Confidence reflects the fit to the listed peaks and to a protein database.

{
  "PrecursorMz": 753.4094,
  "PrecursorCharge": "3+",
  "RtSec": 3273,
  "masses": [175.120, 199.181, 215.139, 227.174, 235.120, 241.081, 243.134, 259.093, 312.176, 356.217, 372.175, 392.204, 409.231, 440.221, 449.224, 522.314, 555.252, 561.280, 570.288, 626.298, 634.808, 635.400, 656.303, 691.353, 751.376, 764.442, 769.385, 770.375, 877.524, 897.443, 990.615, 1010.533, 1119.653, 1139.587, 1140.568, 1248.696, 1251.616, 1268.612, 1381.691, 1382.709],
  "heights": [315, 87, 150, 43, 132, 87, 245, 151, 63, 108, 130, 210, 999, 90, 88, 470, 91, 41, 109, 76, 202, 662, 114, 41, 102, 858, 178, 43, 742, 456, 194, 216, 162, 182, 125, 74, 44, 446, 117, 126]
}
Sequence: TTNTHTLQIEEILELLPHR
Reliability: secure, 99%
Calculated monoisotopic mass: 2257.2066 Da | Explained intensity: 94% | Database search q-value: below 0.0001 | Observed mass: 2257.206 Da | Order not shown by the fragments: T1-H5
What each peak is: 175.120 = y1, 199.181 = int IL-CO, 215.139 = int TL, 227.174 = int IL, 235.120 = int PH, 241.081 = int EE-H2O, 243.134 = int IE, 259.093 = int EE, 312.176 = y2, 356.217 = int EIL, 372.175 = int IEE, 392.204 = y3-NH3, 409.231 = y3, 440.221 = b8-H2O 2+, 449.224 = b8 2+, 522.314 = y4, 555.252 = b5, 561.280 = b10-H2O 2+, 570.288 = b10 2+, 626.298 = b11-NH3 2+, 634.808 = b11 2+, 635.400 = y5, 656.303 = b6, 691.353 = b12 2+, 751.376 = b7-H2O, 764.442 = y6, 769.385 = b7, 877.524 = y7, 897.443 = b8, 990.615 = y8, 1010.533 = b9, 1119.653 = y9, 1248.696 = y10, 1268.612 = b11, 1381.691 = b12

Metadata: The sample was prepared from Salmonella enterica subsp. enterica serovar Cerro. Conditions of this sample: strain: Cerro 87; material: cell lysate pull-down; medium: LB; treatment: PT-modified DNA probe B12 pull-down. Digestion protease: trypsin. MS instrument: Q Exactive.